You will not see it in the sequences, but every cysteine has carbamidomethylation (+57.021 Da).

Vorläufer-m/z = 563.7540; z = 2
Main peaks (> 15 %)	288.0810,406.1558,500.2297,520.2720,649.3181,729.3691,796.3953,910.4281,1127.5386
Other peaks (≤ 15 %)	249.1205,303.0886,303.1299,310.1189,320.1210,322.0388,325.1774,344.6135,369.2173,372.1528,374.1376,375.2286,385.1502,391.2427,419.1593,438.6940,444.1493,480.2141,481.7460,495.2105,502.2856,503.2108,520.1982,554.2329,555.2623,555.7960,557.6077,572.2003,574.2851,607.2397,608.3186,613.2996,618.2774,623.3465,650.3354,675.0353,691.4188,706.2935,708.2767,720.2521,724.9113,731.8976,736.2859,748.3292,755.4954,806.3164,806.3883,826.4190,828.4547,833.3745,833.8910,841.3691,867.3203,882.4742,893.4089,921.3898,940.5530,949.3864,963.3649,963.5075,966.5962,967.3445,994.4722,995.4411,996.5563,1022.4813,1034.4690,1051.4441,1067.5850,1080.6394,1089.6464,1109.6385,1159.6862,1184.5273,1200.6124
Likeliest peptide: SENFEEMLK [99%]
Modifications: none
Elemental formula: C48H75N11O18S
Calculated mass: 1125.5012 Da
Precursor error: -6.9 ppm
Intensity explained: 26%
Bonds covered: 6 of 8
Source protein: Cellular retinoic acid-binding protein 2 (Crabp2, P22935)
Residues: 13-21
Taxon: Mus musculus
Neutral mass: 1125.493 Da
Annotation:
a3	303.1299
y3	391.2427
y4	520.2720
b5	607.2397
y5	649.3181
b6	736.2859
y6	796.3953
b7	867.3203
y7-NH3	893.4089
y7	910.4281
b8-NH3	963.3649

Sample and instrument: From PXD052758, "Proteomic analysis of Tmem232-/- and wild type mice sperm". Organism(s): Mus musculus. Sperm lysed in 8 M urea with protease inhibitors, sonicated, BCA-quantified, trypsin-digested, TMT-labelled; UPLC coupled to timsTOF Pro; MaxQuant search against UniProt mouse. Conditions of this sample: material: sperm from caudal epididymis; time: 8 weeks old; multiplexed genotypes: Tmem232 knockout and wild type. Protease: trypsin. These spectra were measured on timsTOF Pro. The peak lists were processed by MaxQuant, which moves fragments of known charge to their 1+ m/z.